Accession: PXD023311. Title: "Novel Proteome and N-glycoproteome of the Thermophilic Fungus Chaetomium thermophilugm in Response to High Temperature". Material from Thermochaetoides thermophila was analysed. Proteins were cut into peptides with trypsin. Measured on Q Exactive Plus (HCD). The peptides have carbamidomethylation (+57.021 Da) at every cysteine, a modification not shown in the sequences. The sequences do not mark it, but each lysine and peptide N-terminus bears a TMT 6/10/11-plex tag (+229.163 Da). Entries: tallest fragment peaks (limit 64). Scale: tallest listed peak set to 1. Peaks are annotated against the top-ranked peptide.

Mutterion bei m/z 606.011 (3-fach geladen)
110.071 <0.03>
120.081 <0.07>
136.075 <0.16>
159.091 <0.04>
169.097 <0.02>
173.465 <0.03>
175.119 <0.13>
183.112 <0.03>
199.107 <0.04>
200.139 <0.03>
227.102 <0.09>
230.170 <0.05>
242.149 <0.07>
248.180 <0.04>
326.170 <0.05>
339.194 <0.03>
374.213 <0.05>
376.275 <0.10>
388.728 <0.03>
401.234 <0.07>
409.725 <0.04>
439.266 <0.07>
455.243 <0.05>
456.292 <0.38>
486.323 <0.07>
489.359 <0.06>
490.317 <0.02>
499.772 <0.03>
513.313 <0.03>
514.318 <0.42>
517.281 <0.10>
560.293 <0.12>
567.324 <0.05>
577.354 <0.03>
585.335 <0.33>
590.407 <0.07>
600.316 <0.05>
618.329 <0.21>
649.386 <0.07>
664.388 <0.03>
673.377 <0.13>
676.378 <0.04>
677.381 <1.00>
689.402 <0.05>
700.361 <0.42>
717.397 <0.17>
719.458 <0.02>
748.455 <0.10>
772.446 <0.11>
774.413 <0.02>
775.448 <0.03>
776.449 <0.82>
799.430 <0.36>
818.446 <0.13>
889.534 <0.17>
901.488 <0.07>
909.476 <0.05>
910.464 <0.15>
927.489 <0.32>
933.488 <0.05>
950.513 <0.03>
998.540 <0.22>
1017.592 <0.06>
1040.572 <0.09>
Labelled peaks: 136.075 [Y immonium], 169.097 [int(PA)], 175.119 [y1+], 199.107 [int(EP-CO)], 227.102 [int(EP)], 230.170 [cleaved tag], 242.149 [int(IQ)], 401.234 [b2+], 439.266 [y4-NH3+], 455.243 [y8-H2O++], 456.292 [y4+], 486.323 [a3+], 514.318 [b3+], 567.324 [y5-H2O+], 585.335 [y5+], 649.386 [a4+], 677.381 [b4+], 700.361 [y6+], 748.455 [a5+], 776.449 [b5+], 799.430 [y7+], 889.534 [b6+], 909.476 [y8-H2O+], 910.464 [y8-NH3+], 927.489 [y8+], 1017.592 [b7+], 1040.572 [y9+]
Call: NGIYVIQVDEPALR [99%]
Mods: only the fixed ones
Chemical formula: C79[13C]4H135N20[15N]O24
Cleavages seen: 10 of 13
Protein: 5-methyltetrahydropteroyltriglutamate--homocysteine S-methyltransferase (CTHT_0023250, G0S4R4)
Position in protein: 601-614
Observed mass: 1815.011 Da